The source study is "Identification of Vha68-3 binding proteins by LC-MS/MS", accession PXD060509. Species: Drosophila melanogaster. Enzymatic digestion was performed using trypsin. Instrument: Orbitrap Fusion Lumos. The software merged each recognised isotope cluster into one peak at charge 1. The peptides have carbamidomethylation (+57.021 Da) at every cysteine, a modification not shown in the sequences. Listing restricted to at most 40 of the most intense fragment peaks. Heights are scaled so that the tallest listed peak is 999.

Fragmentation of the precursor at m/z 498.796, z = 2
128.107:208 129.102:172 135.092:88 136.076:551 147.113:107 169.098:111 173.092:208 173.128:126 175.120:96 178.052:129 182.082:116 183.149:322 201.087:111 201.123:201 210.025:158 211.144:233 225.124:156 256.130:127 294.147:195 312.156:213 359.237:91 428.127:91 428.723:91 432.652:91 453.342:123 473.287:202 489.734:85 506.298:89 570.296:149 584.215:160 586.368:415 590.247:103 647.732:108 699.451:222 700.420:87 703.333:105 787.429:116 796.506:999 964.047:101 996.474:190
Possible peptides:
1. AEPLLNALR [very strong]
Theoretical neutral mass: 995.5764 Da | From protein: GH09096p (cyri, Q7K1H0) | Residues: 295-303 | Measured neutral mass: 995.577 Da | Order not fixed by the main ion series: A1-E2, A7-L8
Assigned peaks: a2 (173.092) | y1 (175.120) | b2 (201.087) | y3 (359.237) | y4 (473.287) | b5-H2O (506.298) | y5 (586.368) | y6 (699.451) | y7 (796.506)